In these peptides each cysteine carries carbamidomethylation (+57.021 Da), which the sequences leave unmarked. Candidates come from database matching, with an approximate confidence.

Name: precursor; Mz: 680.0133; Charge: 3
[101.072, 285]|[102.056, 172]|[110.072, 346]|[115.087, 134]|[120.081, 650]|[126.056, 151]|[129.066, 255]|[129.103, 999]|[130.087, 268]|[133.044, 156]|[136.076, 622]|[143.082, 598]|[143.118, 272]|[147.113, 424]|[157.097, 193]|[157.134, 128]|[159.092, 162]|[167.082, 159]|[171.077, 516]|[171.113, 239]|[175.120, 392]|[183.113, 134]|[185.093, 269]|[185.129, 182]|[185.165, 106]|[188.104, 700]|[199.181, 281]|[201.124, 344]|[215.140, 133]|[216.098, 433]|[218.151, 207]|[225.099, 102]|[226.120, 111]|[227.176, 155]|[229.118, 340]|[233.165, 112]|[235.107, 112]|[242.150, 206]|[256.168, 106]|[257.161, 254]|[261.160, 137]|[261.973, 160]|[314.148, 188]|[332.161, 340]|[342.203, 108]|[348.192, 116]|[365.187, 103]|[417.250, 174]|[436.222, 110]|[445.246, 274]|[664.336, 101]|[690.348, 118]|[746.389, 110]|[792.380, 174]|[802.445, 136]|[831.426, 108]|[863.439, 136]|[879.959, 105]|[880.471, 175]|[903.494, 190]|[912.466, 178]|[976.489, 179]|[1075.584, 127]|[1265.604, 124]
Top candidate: NTPSFLIACNKQDIAM(ox)AK
Probability: 99%
Next best: nothing close
PTMs: oxidation on M16; Formula: C87H144N24O28S2; Monoisotopic mass: 2037.0023 Da; Share of listed intensity explained: 39%; Measured neutral mass: 2037.018 Da
What each peak is:
* 129.103 = y1-H2O
* 188.104 = a2
* 120.081 = immonium F
* 216.098 = b2
* 147.113 = y1
* 201.124 = y2-NH3
* 332.161 = internal PSF
* 101.072 = immonium Q
* 445.246 = internal PSFL
* 130.087 = y1-NH3
* 218.151 = y2
* 133.044 = immonium C(cam)
* 863.439 = y15++
* 1265.604 = y11
* 348.192 = internal SFL
* 436.222 = y4
* 746.389 = y13++
* 365.187 = y3
* 664.336 = y6

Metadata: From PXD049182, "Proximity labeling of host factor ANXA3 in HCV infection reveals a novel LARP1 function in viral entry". Experimental condition: organism: Homo sapiens; hepatitis C virus; strain: Huh7.5; material: cell lysate streptavidin pull-down; extract: biotinylated proteins, streptavidin enrichment, in-gel trypsin digest. Digest: trypsin. The measurements used Q Exactive as the mass spectrometer and HCD for fragmentation.